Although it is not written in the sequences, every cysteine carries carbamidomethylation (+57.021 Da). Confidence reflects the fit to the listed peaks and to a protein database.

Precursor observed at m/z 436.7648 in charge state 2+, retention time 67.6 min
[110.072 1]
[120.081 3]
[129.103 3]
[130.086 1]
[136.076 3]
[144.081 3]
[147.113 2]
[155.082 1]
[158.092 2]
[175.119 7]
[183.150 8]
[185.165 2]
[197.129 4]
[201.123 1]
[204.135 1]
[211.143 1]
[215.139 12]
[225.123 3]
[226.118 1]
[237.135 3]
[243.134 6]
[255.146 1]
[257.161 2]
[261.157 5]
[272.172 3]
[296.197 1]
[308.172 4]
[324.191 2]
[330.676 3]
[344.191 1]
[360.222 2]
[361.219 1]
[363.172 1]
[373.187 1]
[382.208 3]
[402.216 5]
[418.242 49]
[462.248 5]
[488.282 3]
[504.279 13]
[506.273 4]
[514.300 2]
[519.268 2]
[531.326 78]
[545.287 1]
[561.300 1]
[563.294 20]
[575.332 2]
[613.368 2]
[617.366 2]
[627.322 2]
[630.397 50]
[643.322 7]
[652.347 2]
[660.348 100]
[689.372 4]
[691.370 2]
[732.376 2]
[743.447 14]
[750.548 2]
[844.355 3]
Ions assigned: 175.119 (y1 +R), 361.219 (y3 +SV), 418.242 (y4 +G), 531.326 (y5 +L), 630.397 (y6 +V), 243.134 (b2 +EL), 158.092 (y1-NH3), 257.161 (y2-NH3), 344.191 (y3-NH3), 514.300 (y5-NH3), 613.368 (y6-NH3), 225.123 (b2-H2O), 324.191 (b3-H2O), 215.139 (a2)
Leading candidate: ELVLGSVR - confident, 99%
Mods: none
Calculated mass: 871.5127 Da
Error: +2.7 ppm
Intensity explained: 45%
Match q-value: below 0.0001
Neutral mass: 871.515 Da
Another precursor seems to contribute: VHAPGLNLSGVGGK, charge 3, m/z 435.92; its peaks: 147.113 (y1), 204.135 (y2), 237.135 (b2), 261.157 (y3), 308.172 (b3), 360.222 (y4), 462.248 (b5), 504.279 (y6), 575.332 (b6), 617.366 (y7), 689.372 (b7)

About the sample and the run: Species in the dataset: Homo sapiens and Toxoplasma gondii RH. Experimental condition: strain: RH AP2XII-1 mAID / AP2XI-2 mAID; material: infected human foreskin fibroblast cells; genotype: AP2XII-1 and AP2XI-2 conditional double knockdown (auxin-inducible degron); treatment: indole-3-acetic acid (AP2 depletion); time: 48 h; medium: DMEM with 10% fetal bovine serum. Digestion: trypsin. The spectra were recorded on Q Exactive HF.